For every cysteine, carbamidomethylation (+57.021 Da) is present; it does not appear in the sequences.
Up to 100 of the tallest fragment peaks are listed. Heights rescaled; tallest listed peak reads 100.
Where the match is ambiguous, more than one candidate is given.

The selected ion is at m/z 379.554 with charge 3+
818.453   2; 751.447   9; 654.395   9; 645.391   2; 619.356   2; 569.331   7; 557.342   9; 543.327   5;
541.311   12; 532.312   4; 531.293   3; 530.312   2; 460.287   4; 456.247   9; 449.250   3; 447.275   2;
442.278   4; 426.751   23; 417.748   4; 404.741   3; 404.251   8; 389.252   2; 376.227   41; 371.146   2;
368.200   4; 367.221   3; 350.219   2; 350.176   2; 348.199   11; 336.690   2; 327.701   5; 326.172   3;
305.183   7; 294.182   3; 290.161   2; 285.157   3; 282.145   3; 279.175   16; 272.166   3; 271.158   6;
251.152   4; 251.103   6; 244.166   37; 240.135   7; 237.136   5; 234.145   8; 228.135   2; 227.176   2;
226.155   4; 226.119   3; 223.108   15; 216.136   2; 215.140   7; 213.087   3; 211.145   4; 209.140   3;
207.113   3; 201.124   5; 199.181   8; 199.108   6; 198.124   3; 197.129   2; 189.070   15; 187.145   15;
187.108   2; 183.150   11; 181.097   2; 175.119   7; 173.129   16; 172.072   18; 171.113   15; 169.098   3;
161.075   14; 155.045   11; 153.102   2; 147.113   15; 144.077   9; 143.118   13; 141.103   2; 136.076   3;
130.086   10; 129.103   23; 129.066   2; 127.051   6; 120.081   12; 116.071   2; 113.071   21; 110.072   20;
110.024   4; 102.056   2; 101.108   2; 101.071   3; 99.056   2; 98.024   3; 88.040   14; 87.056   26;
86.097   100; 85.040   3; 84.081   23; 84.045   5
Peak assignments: {"147.113": "y1 +K", "234.145": "y2 +S", "305.183": "y3 +A", "404.251": "y4 +V", "541.311": "y5 +H", "271.158": "y5 2+", "654.395": "y6 +L", "327.701": "y6 2+", "751.447": "y7 +P", "376.227": "y7 2+", "426.751": "y8 2+ +T", "172.072": "b2 +NG", "285.157": "b3 +I", "129.103": "y1-H2O", "130.086": "y1-NH3", "216.136": "y2-H2O", "367.221": "y7-H2O 2+", "417.748": "y8-H2O 2+", "155.045": "b2-NH3", "87.056": "a1", "144.077": "a2", "143.118": "internal-GI-CO", "171.113": "internal-GI", "181.097": "internal-TP-H2O", "183.150": "internal-PL-CO", "187.145": "internal-IT-CO", "197.129": "internal-IT-H2O", "199.108": "internal-TP", "209.140": "internal-HV-CO", "211.145": "internal-PL", "215.140": "internal-IT", "237.136": "internal-HV", "251.152": "internal-LH", "350.219": "internal-LHV", "447.275": "internal-PLHV", "449.250": "internal-TPLH", "84.081": "imm. K-NH3", "86.097": "imm. L/I", "101.108": "imm. K", "110.072": "imm. H"}
Likeliest peptide: NGITPLHVASK
Match confidence: high, 99%
Modifications: none; Elemental formula: C50H85N15O15; Calculated monoisotopic mass: 1135.6350 Da; Share of listed intensity explained: 59%; Cleavages seen: 9 of 10; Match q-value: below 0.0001; Species: Mus musculus; Neutral mass: 1135.640 Da; Residues the ladder does not order: N1-G2

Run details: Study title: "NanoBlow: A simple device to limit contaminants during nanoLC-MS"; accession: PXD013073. The sample was taken from Mus musculus. Sample conditions: material: brain tryptic digest; dose: 100 ng peptide injected. The digestion used trypsin. MS/MS on Q Exactive, fragmentation by HCD.